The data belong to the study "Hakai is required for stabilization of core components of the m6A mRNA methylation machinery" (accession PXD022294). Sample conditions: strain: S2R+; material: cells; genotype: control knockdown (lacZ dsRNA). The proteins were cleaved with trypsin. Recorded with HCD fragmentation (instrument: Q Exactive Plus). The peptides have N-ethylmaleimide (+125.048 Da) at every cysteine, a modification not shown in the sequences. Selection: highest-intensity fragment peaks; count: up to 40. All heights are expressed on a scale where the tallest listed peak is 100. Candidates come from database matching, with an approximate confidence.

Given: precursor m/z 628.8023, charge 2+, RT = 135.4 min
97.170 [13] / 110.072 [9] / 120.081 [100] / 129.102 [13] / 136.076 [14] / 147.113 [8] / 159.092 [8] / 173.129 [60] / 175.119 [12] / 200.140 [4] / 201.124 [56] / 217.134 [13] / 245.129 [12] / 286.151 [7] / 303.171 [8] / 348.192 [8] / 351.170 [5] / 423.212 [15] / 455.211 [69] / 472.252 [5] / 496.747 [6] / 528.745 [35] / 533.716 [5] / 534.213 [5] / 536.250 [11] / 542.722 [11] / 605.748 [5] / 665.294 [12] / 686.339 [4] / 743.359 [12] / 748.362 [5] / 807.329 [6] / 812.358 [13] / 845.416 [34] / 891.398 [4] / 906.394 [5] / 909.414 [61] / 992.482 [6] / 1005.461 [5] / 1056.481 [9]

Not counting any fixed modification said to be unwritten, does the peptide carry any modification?
Yes; oxidation on M10.

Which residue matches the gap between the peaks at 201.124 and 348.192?
The peaks are 147.068 apart, matching phenylalanine (F) with residue mass 147.068.

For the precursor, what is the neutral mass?
A neutral mass of 1255.590 Da follows from (m/z − 1.00728) × 2.

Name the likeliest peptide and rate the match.
SLFPFEGQGM(ox)K
ID confidence: 99%

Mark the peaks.
ion	m/z
imm F	120.081
y8++	455.211
y8	909.414
a2	173.129
b2	201.124
y9++	528.745
y8-CH4SO	845.416
y8-CH4SO++	423.212
internal FP-CO	217.134
y1-H2O	129.102
y7	812.358
y6	665.294
internal FP	245.129
y5	536.250
y9	1056.481
b3	348.192
y1	147.113
y9-CH4SO++	496.747
y9-CH4SO	992.482
y5-CH4SO	472.252
y7-CH4SO	748.362
y3	351.170
y8-H2O	891.398